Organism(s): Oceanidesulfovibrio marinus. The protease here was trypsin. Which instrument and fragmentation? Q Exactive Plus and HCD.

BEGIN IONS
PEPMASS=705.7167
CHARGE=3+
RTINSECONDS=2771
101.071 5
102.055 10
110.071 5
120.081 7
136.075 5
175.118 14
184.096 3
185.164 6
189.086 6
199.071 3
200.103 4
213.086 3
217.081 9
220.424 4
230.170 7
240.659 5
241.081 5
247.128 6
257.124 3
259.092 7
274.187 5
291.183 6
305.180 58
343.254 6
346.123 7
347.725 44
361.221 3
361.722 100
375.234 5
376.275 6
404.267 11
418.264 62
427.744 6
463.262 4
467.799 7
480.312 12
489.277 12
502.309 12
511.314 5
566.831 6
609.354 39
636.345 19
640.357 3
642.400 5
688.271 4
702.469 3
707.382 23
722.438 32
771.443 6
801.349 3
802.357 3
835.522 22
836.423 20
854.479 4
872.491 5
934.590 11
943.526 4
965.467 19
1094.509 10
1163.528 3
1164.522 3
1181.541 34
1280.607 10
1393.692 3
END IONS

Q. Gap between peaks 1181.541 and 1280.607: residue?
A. The step is 99.066; valine (V) has residue mass 99.068 and matches it.

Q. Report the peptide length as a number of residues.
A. The peptide has 16 residues.

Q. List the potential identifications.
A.
1. (+229.16)-LHEILVSEEEAFNTVR (very high)

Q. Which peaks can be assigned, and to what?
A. y(1) 175.118, y(2) 274.187, y(3) 375.234, y(4) 489.277, y(5) 636.345, y(6) 707.382, y(7) 836.423, y(8) 965.467, y(9) 1094.509, y(10) 1181.541, y(11) 1280.607, y(12) 1393.692, b(1) 343.254, b(2) 480.312, b(2)(2+) 240.659, b(3) 609.354, b(3)(2+) 305.180, b(4) 722.438, b(4)(2+) 361.722, b(5) 835.522, b(5)(2+) 418.264, b(6) 934.590, b(6)(2+) 467.799, b(7)(2+) 511.314, b(9)(2+) 640.357, y(10)-H2O 1163.528, y(10)-NH3 1164.522, b(7)-H2O(2+) 502.309, b(8)-H2O(2+) 566.831, int. SE-CO 189.086, int. SE-H2O 199.071, int. SE 217.081, int. EE-H2O 241.081, int. EE 259.092, int. SEE 346.123, immonium E 102.055, immonium H 110.071, immonium F 120.081, cleaved tag 230.170

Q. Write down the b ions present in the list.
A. b1, b2, b3, b4, b5, b6, b7 and b9.